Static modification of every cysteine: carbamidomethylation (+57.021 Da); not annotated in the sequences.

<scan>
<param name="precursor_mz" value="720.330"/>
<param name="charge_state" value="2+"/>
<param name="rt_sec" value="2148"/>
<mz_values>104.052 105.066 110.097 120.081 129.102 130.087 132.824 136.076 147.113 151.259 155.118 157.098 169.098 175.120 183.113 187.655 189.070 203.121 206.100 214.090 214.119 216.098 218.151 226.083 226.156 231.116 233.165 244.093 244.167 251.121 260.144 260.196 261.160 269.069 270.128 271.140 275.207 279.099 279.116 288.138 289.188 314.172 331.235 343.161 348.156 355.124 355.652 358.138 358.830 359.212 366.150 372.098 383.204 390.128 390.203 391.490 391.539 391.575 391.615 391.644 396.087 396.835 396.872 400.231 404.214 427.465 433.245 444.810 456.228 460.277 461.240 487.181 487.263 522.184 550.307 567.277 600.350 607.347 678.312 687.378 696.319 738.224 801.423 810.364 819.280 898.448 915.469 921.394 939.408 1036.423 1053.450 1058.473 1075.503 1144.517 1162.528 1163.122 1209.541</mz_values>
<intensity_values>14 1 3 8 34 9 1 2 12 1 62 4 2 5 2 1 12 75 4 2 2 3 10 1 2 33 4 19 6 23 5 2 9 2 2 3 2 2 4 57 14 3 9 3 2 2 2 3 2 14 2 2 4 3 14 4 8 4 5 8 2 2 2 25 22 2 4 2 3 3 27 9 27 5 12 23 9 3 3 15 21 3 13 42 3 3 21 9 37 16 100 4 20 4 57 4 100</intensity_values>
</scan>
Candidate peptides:
#1 VMGVNENEYDAAK (confident, 99%)
Calculated monoisotopic mass: 1438.6398 Da | Explained intensity: 57% | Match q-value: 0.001 | Observed mass: 1438.645 Da | Specificity: one end was not made by the enzyme | Stretches of unproven order: V1-M2
Annotation: y9 1053.450 | y11 1209.541 | a2 203.121 | b3 288.138 | y7 810.364 | y8 939.408 | y1-H2O 129.102 | b2 231.116 | y5 567.277 | y4 404.214 | y6 696.319 | int NE 244.093 | y3 289.188 | imm(M) 104.052 | y1 147.113 | int MG 189.070 | y2 218.151 | y8-H2O 921.394 | y1-NH3 130.087 | int NENE 487.181 | int NEYD 522.184 | a3 260.144 | int GV 157.098 | y6-H2O 678.312 | int NEN 358.138 | int NE-CO 216.098 | int GVN 271.140 | int VNE 343.161 | int VN 214.119 | imm(Y) 136.076 | b3-H2O 270.128 | int YD 279.099 | int NE-H2O 226.083

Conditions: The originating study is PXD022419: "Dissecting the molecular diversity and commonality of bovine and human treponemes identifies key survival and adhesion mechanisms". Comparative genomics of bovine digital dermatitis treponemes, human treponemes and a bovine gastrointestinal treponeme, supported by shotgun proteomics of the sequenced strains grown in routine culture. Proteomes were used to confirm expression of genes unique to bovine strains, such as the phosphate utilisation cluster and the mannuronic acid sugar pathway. Recorded for this sample: organism: Treponema phagedenis; material: cell pellet. The peptides come from proteins digested with trypsin. Instrument = Q Exactive.